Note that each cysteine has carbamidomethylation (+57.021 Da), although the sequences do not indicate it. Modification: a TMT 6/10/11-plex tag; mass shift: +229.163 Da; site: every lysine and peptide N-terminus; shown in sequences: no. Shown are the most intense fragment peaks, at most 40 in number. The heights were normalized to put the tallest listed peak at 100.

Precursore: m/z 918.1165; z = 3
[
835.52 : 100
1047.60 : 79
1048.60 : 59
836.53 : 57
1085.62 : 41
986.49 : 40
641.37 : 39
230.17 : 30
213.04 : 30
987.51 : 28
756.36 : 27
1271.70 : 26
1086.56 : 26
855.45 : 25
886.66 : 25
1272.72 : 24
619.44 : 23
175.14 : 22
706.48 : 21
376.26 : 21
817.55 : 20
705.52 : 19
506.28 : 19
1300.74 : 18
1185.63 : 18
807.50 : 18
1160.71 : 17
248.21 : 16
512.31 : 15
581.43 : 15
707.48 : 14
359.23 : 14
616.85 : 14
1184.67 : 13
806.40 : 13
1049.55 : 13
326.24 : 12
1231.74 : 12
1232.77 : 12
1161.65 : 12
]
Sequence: EFLSEPDLASYSVVMVDEAHER
Probability: 99%
Mods: only the fixed ones | Calculated mass: 2751.3265 Da | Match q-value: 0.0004 | Species: Homo sapiens
Peak assignments: 835.52 -> b5; 1047.60 -> b7; 1048.60 -> b7 isotope; 836.53 -> b5 isotope; 1085.62 -> y9; 986.49 -> y8; 641.37 -> y5; 987.51 -> y8 isotope; 756.36 -> y6; 1271.70 -> y11; 1086.56 -> y9 isotope; 855.45 -> y7; 1272.72 -> y11 isotope; 619.44 -> b3; 175.14 -> y1; 706.48 -> b4; 817.55 -> b5-H2O; 506.28 -> b2; 1300.74 -> b10-H2O; 807.50 -> a5; 1160.71 -> b8; 512.31 -> y4; 359.23 -> b1; 1184.67 -> y10; 1231.74 -> b9; 1161.65 -> b8 isotope

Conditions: Sample origin: Homo sapiens. Protease: trypsin. Instrument and fragmentation method: Orbitrap Fusion, HCD. The fragment scans are low resolution (about ±0.5 m/z).